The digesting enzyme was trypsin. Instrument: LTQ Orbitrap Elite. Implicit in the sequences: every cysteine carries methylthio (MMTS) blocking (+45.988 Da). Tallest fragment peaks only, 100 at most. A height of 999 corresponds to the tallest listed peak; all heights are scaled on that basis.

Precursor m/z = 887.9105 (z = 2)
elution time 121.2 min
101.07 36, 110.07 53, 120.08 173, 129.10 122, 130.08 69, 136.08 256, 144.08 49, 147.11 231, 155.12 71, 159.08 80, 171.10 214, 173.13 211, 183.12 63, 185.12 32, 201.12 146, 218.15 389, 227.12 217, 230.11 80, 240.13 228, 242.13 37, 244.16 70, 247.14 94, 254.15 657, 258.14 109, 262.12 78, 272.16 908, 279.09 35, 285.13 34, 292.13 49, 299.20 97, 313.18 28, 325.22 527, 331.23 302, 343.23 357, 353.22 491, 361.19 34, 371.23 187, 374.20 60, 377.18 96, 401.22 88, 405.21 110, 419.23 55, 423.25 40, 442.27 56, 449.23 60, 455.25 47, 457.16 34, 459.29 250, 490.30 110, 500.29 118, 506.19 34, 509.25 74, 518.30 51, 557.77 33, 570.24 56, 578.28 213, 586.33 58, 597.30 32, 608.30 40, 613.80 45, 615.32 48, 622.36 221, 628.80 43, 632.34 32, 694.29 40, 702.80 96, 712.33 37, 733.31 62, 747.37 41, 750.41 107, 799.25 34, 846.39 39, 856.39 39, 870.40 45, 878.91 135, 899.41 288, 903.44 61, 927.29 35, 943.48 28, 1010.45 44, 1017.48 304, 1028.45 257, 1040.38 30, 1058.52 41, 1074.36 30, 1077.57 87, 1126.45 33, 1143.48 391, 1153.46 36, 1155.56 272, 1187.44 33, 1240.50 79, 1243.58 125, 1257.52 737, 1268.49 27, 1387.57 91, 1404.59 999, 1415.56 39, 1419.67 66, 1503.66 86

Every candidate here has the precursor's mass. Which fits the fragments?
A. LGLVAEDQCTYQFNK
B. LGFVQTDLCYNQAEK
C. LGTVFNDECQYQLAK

(C)
Ion types: b and y; matched: 1 for A, 1 for B and 19 for C.

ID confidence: 99%
Explained peaks: y(11) (1404.59); b(3) (272.16); y(10) (1257.52); b(3)-H2O (254.15); b(4)-H2O (353.22); y(9) (1143.48); y(2) (218.15); a(4) (343.23); y(3) (331.23); y(7) (899.41); y(8) (1028.45); imm. Y (136.08); y(4) (459.29); y(1) (147.11); y(5) (622.36); b(4) (371.23); imm. F (120.08); y(2)-NH3 (201.12); parent-H2O 2+ (878.91); b(5)-H2O (500.29); a(5) (490.30); int(YQL) (405.21); y(6) (750.41); y(11) 2+ (702.80); y(11)-NH3 (1387.57); y(12) (1503.66); y(10)-NH3 (1240.50); int(FN) (262.12); y(4)-NH3 (442.27); b(5) (518.30); y(8)-H2O (1010.45); b(7) (747.37); y(11)-NH3 2+ (694.29); b(10) (1153.46); int(VFN) (361.19); int(FNDE) (506.19); y(9)-NH3 (1126.45); b(6) (632.34)